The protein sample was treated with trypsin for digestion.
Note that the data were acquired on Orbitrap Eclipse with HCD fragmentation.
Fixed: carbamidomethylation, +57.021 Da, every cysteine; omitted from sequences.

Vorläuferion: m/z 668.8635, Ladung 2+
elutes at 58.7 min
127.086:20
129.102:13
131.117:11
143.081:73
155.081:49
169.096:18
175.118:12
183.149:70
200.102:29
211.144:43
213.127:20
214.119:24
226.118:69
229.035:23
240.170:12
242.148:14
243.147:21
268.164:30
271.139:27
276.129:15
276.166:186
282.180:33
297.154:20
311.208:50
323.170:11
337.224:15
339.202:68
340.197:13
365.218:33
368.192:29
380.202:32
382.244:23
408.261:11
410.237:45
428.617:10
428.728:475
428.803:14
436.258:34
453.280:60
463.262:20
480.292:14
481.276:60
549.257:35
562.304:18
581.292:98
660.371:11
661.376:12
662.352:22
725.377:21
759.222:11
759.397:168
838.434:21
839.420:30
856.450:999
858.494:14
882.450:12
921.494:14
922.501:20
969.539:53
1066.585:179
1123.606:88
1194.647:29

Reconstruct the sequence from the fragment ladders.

The precursor appears at m/z 668.8635 with charge 2+; its neutral mass is 1335.712 Da.

y-ion ladder, read starting at the C-terminus, from H2O plus a proton (19.018):
y1 175.118: +156.100 = R
y2 276.166: +101.048 = T
y 549.257: +273.091 = a gap, left open
y 759.397: +210.140 = a gap that could be L/I + P
y 856.450: +97.053 = P
y 969.539: +113.089 = L/I
y 1066.585: +97.046 = P
y 1123.606: +57.021 = G
y 1194.647: +71.041 = A
The last y ion falls 142.07 short of MH+, which corresponds to perhaps A + A

Take a proton (1.007) as the start and read the b series from the N-terminus:
b2 143.081: +142.074 = perhaps A + A
b3 214.119: +71.038 = A
b4 271.139: +57.020 = G
b5 368.192: +97.053 = P
b6 481.276: +113.084 = L/I

These steps get as far as <gap 142.074>AGPLP<gap 210.140><gap 273.091>TR, leaving the gaps open. Any L could be I.

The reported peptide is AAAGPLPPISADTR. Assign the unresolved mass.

The gap of 142.074 is AA, calculated 142.074.
The gap of 210.140 is PI, calculated 210.137.
The gap of 273.091 is SAD, calculated 273.096.
The peptide's calculated mass is 1335.715 Da.

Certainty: 0.99
Ions assigned: 127.09 int GP-CO, 143.08 b2, 155.08 int GP, 175.12 y1, 183.15 int PL-CO, 200.10 int AAG, 211.14 int PL, 214.12 b3, 226.12 int AGP, 268.16 int GPL, 271.14 b4, 276.17 y2, 297.15 int AAGP, 339.20 int AGPL, 340.20 a5, 365.22 int GPLP, 368.19 b5, 380.20 y7++, 428.73 y8++, 453.28 a6, 463.26 b6-H2O, 481.28 b6, 549.26 y5, 562.30 y11++, 581.29 int PPISAD, 759.40 y7, 838.43 y8-H2O, 839.42 y8-NH3, 856.45 y8, 969.54 y9, 1066.59 y10, 1123.61 y11, 1194.65 y12